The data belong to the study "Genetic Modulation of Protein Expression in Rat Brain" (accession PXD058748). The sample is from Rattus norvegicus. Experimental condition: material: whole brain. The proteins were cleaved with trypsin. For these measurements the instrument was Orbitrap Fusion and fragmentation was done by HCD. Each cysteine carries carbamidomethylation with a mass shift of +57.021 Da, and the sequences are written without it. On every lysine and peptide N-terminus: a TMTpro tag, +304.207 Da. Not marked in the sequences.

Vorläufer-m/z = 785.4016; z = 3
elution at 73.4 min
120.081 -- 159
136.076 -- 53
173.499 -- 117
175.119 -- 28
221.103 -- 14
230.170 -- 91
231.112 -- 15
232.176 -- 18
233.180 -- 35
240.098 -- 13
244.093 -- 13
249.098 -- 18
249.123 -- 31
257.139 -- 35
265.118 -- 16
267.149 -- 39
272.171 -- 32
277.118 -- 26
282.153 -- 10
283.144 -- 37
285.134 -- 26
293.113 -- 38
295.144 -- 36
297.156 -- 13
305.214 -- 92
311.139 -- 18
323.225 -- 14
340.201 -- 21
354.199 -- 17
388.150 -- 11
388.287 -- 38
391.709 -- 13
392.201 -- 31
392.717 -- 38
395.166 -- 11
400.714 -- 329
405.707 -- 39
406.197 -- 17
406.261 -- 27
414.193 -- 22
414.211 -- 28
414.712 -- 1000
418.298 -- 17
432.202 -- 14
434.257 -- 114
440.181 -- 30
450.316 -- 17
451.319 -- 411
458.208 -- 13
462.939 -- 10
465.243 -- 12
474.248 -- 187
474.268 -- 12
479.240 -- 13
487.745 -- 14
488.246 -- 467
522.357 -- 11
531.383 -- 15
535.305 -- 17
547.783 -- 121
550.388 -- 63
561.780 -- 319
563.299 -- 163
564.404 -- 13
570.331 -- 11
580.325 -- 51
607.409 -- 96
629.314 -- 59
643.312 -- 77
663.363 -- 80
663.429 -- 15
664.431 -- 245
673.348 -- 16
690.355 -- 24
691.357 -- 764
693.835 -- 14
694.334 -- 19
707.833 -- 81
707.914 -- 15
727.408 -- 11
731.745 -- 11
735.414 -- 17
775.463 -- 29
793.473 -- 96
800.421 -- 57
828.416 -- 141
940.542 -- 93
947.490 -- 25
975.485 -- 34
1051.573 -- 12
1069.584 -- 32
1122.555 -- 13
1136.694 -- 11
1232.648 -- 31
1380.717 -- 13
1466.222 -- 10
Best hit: EEQHFFYEFEGGVK (firm, 99%)
Modified residues: only the fixed ones
Molecular formula: C98[13C]14H158N20[15N]4O31
Monoisotopic mass: 2353.1876 Da
Matched intensity: 76%
Bond coverage: 13 of 13
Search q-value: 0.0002
Protein match: Tetratricopeptide repeat protein 39B (Ttc39b, D3ZC96)
Location: 224-237
Organism: Rattus norvegicus
Order taken from the database: none
Peak labels:
- 120.081: F immonium
- 136.076: Y immonium
- 244.093: int EGG
- 249.123: int EF-28
- 257.139: int HF-28
- 265.118: int YE-28
- 267.149: int FF-28
- 277.118: int EF
- 283.144: int FY-28
- 285.134: int HF
- 293.113: int YE
- 295.144: int FF
- 305.214: intact tag
- 311.139: int FY
- 395.166: int EQH
- 405.707: b4-18(2+)
- 406.197: b4-17(2+)
- 406.261: a1
- 414.712: b4(2+)
- 432.202: int HFF
- 434.257: b1
- 440.181: int FYE
- 451.319: y1
- 458.208: int FFY
- 479.240: b5-18(2+)
- 488.246: b5(2+)
- 550.388: y2
- 561.780: b6(2+)
- 563.299: b2
- 607.409: y3
- 643.312: b7(2+)
- 663.363: a3
- 664.431: y4
- 673.348: b3-18
- 690.355: y9(2+)
- 691.357: b3
- 707.833: b8(2+)
- 775.463: y5-18
- 793.473: y5
- 800.421: a4
- 828.416: b4
- 940.542: y6
- 947.490: a5
- 975.485: b5
- 1051.573: y7-18
- 1069.584: y7
- 1122.555: b6
- 1232.648: y8